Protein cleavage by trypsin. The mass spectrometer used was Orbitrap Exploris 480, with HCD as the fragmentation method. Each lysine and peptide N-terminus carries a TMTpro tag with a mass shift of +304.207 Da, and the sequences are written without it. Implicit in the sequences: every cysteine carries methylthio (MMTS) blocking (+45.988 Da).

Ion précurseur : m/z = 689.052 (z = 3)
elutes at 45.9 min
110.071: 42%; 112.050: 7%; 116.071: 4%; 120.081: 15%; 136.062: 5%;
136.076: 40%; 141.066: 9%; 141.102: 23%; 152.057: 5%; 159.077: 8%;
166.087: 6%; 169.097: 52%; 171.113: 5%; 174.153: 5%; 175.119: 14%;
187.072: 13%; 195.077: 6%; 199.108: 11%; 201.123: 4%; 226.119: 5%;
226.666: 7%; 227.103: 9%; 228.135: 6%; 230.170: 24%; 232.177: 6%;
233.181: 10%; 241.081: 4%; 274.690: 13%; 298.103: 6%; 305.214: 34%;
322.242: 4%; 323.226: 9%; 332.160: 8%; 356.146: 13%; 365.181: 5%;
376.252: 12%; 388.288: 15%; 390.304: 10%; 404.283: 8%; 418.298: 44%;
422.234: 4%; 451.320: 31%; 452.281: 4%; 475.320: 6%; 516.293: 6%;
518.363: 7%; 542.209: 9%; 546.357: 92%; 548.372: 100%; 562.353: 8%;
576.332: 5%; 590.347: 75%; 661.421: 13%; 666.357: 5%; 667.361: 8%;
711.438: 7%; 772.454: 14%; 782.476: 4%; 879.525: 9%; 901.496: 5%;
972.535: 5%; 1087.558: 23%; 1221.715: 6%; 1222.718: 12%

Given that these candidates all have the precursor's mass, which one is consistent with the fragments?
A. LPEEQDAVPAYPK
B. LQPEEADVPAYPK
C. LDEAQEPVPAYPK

B.

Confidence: 99%
Matched peaks:
- 136.076: imm. Y
- 141.102: int PA-CO
- 159.077: int AD-CO
- 169.097: int PA
- 187.072: int AD
- 199.108: int PE-CO
- 226.119: int QP
- 227.103: int PE
- 274.690: y2++
- 305.214: tag ion
- 332.160: int PAY
- 356.146: int PEE
- 390.304: a1
- 418.298: b1
- 451.320: y1
- 518.363: a2
- 542.209: int PEEAD
- 546.357: b2
- 548.372: y2
- 711.438: y3
- 772.454: b4
- 782.476: y4
- 879.525: y5
- 901.496: b5
- 972.535: b6
- 1087.558: b7